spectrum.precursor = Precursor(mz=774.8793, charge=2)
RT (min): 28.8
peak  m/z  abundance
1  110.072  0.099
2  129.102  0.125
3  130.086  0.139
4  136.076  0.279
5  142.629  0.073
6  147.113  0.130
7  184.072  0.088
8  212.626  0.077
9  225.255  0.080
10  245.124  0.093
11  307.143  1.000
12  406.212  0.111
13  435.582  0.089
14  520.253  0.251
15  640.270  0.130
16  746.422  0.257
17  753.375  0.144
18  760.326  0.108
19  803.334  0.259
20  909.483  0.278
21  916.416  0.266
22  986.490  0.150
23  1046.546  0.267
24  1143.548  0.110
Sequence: AGETM(+15.99)EPALRAVC(+57.02)K (strong, 90%)
Molecular formula: C63H109N19O22S2
Theoretical neutral mass: 1547.7436 Da
Matched intensity: 41%
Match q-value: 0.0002
From protein: Uridine-cytidine kinase-like 1 (Uckl1, Q91YL3)
Position in protein: 402-415
Protein's organism: Mus musculus
Neutral mass: 1547.744 Da
Matched peaks:
m/z 147.113: y1
m/z 307.143: y2
m/z 406.212: y3
m/z 916.416: b9
m/z 1143.548: b11
m/z 129.102: y1-H2O
m/z 130.086: y1-NH3

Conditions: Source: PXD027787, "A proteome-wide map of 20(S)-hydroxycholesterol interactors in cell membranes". The sample material stems from Mus musculus. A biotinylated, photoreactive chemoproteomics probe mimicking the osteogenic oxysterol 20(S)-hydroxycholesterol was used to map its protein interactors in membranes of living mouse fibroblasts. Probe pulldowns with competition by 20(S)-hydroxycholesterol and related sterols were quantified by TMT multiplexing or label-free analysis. Protease for the digest: trypsin. The fragments were produced by HCD.